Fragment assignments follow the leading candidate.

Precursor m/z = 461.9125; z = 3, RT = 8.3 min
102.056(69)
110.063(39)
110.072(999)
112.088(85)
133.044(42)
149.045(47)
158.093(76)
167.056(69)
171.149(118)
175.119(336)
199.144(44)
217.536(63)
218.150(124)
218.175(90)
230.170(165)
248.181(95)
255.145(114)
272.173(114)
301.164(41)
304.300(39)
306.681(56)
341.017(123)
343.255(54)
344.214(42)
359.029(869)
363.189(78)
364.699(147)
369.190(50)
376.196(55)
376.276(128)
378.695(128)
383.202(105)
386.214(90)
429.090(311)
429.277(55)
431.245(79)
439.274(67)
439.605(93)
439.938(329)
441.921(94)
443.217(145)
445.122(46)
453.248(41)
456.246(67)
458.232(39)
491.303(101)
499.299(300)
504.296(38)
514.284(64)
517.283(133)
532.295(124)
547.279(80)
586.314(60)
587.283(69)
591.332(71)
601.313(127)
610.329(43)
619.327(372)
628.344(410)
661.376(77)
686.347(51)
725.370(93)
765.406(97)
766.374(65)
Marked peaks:
| m/z | ion |
|---|---|
| 175.12 | y1 |
| 272.17 | y2 |
| 386.21 | y3 |
| 499.30 | y4 |
| 628.34 | y5 |
| 765.41 | y6 |
| 383.20 | y6^2 |
| 344.21 | b1 |
| 431.25 | b2 |
| 532.30 | b3 |
| 619.33 | b4 |
| 378.70 | b5^2 |
| 443.22 | b6^2 |
| 158.09 | y1-NH3 |
| 255.15 | y2-NH3 |
| 369.19 | y3-NH3 |
| 610.33 | y5-H2O |
| 514.28 | b3-H2O |
| 601.31 | b4-H2O |
| 504.30 | a3 |
| 591.33 | a4 |
| 102.06 | immonium E |
| 110.07 | immonium H |
| 112.09 | immonium R-NH3 |
| 230.17 | cleaved tag |
Candidate sequences:
#1 (+229.16)-NSTSHEINPR | 0.99
Mass error: +3.7 ppm
Cleavage: one end was not made by the enzyme

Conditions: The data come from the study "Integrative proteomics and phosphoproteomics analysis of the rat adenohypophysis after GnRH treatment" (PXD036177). The sample originates from Rattus norvegicus. The study asks how gonadotropin-releasing hormone (GnRH) stimulation changes protein abundance and protein phosphorylation in the rat adenohypophysis, in relation to FSH synthesis and secretion. Male rats received a GnRH analog (gonadorelin) or served as negative controls, three pooled replicates per group. Samples were TMT-labelled, combined, fractionated by high-pH HPLC and analysed for the proteome and an IMAC-enriched phosphoproteome. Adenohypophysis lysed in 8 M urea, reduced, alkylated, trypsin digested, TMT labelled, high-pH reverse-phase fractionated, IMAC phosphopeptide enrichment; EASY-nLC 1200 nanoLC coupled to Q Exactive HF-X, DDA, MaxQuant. Experimental condition: material: adenohypophysis; multiplexed conditions: negative control and GnRH (gonadorelin) treated. enzyme=trypsin. Ion dissociation was performed by HCD.